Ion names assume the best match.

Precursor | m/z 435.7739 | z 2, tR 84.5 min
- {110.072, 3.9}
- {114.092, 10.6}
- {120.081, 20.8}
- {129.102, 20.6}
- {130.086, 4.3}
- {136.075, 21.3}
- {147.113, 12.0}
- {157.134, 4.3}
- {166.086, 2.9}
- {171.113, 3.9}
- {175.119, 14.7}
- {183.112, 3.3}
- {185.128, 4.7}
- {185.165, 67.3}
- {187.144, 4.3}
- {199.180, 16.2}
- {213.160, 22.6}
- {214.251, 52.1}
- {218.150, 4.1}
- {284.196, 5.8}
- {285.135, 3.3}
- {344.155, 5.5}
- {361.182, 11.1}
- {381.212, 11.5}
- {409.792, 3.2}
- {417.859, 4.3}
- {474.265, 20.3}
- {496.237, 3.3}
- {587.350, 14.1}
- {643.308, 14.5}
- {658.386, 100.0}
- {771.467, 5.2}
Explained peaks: 157.134: int(IA-CO), 171.113: int(IG), 175.119: y1, 185.128: int(IA), 185.165: a2, 213.160: b2, 284.196: b3, 344.155: y3-NH3, 361.182: y3, 474.265: y4, 587.350: y5, 658.386: y6, 771.467: y7
Candidates, best first:
1. VIALIGER	confident
Modified residues: none
Precursor error: -0.2 ppm
Bond coverage: 6 of 7
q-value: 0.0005
Observed mass: 869.533 Da

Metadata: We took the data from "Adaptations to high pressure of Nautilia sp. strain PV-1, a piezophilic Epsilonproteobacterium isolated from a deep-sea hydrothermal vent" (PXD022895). organism=Nautilia sp. PV-1. Cells lysed in Laemmli buffer with sonication and urea, SDS-PAGE gel bands trypsin-digested, peptides desalted on a precolumn and separated on a 75 µm nano column; label-free spectral counting on Q Exactive HF with nanoelectrospray. The sample: strain: PV-1; material: cells; genome: NZ_CP026530. Proteolytic enzyme: trypsin. Acquisition was done on Q Exactive HF.